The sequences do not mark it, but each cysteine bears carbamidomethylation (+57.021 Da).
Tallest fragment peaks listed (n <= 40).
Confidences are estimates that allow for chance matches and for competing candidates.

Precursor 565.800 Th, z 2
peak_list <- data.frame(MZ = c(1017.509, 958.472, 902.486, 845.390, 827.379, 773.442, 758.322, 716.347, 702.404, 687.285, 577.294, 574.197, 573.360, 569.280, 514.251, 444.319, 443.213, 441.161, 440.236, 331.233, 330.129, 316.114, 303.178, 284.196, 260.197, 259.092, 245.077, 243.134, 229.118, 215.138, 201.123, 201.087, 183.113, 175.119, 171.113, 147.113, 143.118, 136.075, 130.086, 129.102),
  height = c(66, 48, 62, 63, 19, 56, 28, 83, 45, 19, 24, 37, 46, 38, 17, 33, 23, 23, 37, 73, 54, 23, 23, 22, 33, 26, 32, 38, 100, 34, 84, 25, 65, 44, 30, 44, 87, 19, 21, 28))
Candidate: LDEAEQ[Deamidated]IALK (confidence 70%); LDEAEQ[Deamidated]LALK (confidence 30%)
Mass alone cannot separate the I and L versions.
Measured neutral mass: 1129.585 Da
Assignments (top candidate): 147.11 y1, 260.20 y2, 331.23 y3, 444.32 y4, 573.36 y5, 702.40 y6, 773.44 y7, 902.49 y8, 1017.51 y9, 229.12 b2, 687.29 b6, 129.10 y1-H2O, 130.09 y1-NH3, 201.12 a2, 201.09 int. EA, 215.14 int. Q[Deamidated]I-CO, 243.13 int. Q[Deamidated]I, 245.08 int. DE, 259.09 int. EQ[Deamidated], 316.11 int. DEA, 330.13 int. EAE, 443.21 int. AEQ[Deamidated]I

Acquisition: Material from Homo sapiens was analysed. Sample details: clinical group: histologically normal; time: adult; material: heart; extract: basic reversed-phase peptide fractionation; method: basic reversed-phase fractionation, LTQ Orbitrap Elite; fraction: 04. The protein sample was treated with trypsin for digestion. The method of fragmentation was HCD.